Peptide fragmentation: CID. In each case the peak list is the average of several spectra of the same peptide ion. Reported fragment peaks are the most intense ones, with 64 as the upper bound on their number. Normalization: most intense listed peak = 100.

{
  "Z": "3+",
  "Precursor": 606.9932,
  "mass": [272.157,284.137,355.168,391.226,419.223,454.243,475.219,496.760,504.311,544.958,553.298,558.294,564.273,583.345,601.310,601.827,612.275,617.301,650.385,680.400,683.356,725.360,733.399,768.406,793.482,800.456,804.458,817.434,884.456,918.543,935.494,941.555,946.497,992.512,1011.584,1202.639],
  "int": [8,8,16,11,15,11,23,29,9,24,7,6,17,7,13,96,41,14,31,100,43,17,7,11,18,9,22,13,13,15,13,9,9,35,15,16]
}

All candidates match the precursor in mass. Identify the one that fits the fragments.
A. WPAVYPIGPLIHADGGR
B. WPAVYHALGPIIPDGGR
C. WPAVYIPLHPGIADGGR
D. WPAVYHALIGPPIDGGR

A, namely WPAVYPIGPLIHADGGR.

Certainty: 0.99
Annotated peaks: 475.219 = y5, 612.275 = y6, 725.360 = y7, 935.494 = y9, 992.512 = y10, 496.760 = y10^2+, 553.298 = y11^2+, 1202.639 = y12, 601.827 = y12^2+, 683.356 = y13^2+, 768.406 = y15^2+, 544.958 = y16^3+, 284.137 = b2, 355.168 = b3, 454.243 = b4, 617.301 = b5, 884.456 = b8, 601.310 = parent-NH3^3+